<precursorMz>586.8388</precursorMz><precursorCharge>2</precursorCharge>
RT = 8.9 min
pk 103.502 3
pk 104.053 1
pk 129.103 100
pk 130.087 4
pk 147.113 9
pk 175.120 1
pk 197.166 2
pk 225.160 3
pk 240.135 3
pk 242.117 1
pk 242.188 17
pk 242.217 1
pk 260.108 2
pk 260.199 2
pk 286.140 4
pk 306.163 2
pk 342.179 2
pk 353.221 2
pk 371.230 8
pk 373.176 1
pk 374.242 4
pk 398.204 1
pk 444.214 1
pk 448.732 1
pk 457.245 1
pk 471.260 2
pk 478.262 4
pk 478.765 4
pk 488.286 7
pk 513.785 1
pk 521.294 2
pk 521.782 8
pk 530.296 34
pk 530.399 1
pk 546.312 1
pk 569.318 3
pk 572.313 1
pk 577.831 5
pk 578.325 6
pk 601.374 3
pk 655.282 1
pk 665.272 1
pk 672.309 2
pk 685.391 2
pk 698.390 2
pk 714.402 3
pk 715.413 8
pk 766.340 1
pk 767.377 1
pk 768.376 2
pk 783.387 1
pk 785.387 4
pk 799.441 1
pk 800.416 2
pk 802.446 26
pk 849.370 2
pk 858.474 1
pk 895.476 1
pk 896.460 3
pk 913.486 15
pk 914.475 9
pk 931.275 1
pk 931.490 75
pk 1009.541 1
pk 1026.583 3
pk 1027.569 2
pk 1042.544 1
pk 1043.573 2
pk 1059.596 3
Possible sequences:
  LKESNLNNIK (near certain)
Modified residues: none; Chemical formula: C50H89N15O17; Calculated monoisotopic mass: 1171.6561 Da; Precursor error: +5.9 ppm; Bonds covered: 9 of 9
Assignments: y1-H2O = 129.10 | y1-NH3 = 130.09 | y1 = 147.11 | b2-NH3 = 225.16 | b2 = 242.19 | y2 = 260.20 | int(NLN) = 342.18 | b3-H2O = 353.22 | b3 = 371.23 | y3 = 374.24 | int(ESNL) = 444.21 | b8-NH3++ = 448.73 | b8++ = 457.25 | y4-NH3 = 471.26 | y4 = 488.29 | b9++ = 513.79 | y9-H2O++ = 521.29 | y9-NH3++ = 521.78 | y9++ = 530.30 | b5 = 572.31 | p-H2O++ = 577.83 | p-NH3++ = 578.33 | y5 = 601.37 | b6 = 685.39 | y6-NH3 = 698.39 | y6 = 715.41 | b7 = 799.44 | y7 = 802.45 | b8-H2O = 895.48 | b8-NH3 = 896.46 | b8 = 913.49 | y8-NH3 = 914.48 | y8 = 931.49 | b9-NH3 = 1009.54 | y9 = 1059.60

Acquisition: Taxonomy: Acididesulfobacillus acetoxydans. Digestion: trypsin. Instrument: Orbitrap Exploris 480, HCD.